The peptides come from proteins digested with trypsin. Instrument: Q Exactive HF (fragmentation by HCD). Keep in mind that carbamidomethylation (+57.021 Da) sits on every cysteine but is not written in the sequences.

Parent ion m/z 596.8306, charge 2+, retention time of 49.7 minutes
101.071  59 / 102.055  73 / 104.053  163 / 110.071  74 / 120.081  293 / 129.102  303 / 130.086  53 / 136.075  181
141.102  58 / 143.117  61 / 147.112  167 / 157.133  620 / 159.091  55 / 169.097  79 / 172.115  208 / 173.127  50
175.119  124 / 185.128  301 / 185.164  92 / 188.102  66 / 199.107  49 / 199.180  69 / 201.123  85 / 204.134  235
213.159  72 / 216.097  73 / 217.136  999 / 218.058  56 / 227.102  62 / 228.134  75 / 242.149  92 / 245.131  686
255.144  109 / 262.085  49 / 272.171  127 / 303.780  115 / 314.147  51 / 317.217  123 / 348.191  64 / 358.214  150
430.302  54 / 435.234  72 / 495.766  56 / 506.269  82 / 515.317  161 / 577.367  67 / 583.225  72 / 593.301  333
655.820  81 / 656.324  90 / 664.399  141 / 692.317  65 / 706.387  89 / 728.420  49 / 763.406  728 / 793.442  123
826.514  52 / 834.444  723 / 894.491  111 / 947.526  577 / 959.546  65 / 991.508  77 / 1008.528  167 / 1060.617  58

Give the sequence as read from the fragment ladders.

At charge 2+, a precursor m/z of 596.8306 gives a neutral mass of 1191.647 Da.

y-ion ladder, read starting at the C-terminus, from H2O plus a proton (19.018):
y1 147.112: +128.094 = K
y2 204.134: +57.022 = G
y3 317.217: +113.083 = L/I
y4 430.302: +113.085 = L/I
y5 577.367: +147.065 = F
y6 664.399: +87.032 = S
y7 793.442: +129.043 = E
y8 894.491: +101.049 = T
y9 1008.528: +114.037 = N
Last y -> MH+ (whole peptide): 184.13 = a gap that could be A + L/I

These singly charged ions give only part of the sequence: [gap 184.13]NTESFLLGK. I and L are not distinguished.

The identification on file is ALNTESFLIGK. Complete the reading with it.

184.13: AL, 184.121 by calculation
Calculated mass 1191.650 Da; observed 1191.647 Da.

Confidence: 99%
Fragment ions:
102.055,immonium E
120.081,immonium F
129.102,y1-H2O
130.086,y1-NH3
147.112,y1
157.133,a2
185.128,b2
204.134,y2
317.217,y3
348.191,int(SFL)
430.302,y4
495.766,y9-H2O 2+
577.367,y5
664.399,y6
793.442,y7
894.491,y8
991.508,y9-NH3
1008.528,y9
Probable co-eluting peptide: MIIAGISAYPR, 2+, precursor 596.33. Ions: y1 175.119, b2 245.131, y2 272.171, b3 358.214, y3 435.234, y4 506.269, y5 593.301, y6 706.387, y7 763.406, y8 834.444, y9 947.526, y10 1060.617